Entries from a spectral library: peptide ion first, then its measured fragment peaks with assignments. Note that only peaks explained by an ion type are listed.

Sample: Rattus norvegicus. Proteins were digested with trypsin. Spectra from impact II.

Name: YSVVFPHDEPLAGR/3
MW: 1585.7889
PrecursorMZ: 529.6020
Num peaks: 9
223.106 39 a2
496.244 51 y9(2+)
513.310 44 y5
569.782 28 y10(2+)
642.353 83 y6
757.378 43 y7
894.443 80 y8
991.495 100 y9
1423.724 73 y13
Chance of being right: 99%

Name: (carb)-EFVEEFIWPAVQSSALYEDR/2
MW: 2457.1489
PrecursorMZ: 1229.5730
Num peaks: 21
173.059 6 b1
175.121 7 y1
259.092 10 int. EE
290.146 7 y2
320.123 77 b2
358.161 17 int. VEE
376.184 17 int. FVE
391.195 12 a3
419.189 100 b3
435.223 6 int. SALY
505.231 37 int. FVEE
519.246 4 int. EEFI
548.232 62 b4
565.214 3 y4-NH3
677.270 73 b5
695.341 3 y5
824.339 15 b6
1068.490 17 y9
1335.653 94 y12
1521.727 30 y13
1634.786 3 y14
Chance of being right: 90%

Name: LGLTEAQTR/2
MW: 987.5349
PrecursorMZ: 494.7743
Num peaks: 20
171.112 5 b2
175.118 2 y1
215.138 3 int. LT
231.098 4 int. TE
259.143 6 y2-NH3
272.160 11 int. GLT
344.175 4 y6-H2O(2+)
367.228 2 b4-H2O
385.248 3 b4
400.719 3 y7-H2O(2+)
404.224 7 y3
458.242 3 y4-NH3
475.262 34 y4
486.265 2 precursor-NH3(2+)
586.286 2 y5-H2O
604.301 56 y5
705.352 100 y6
818.443 17 y7
857.445 15 y8-H2O
875.459 63 y8
Chance of being right: 99%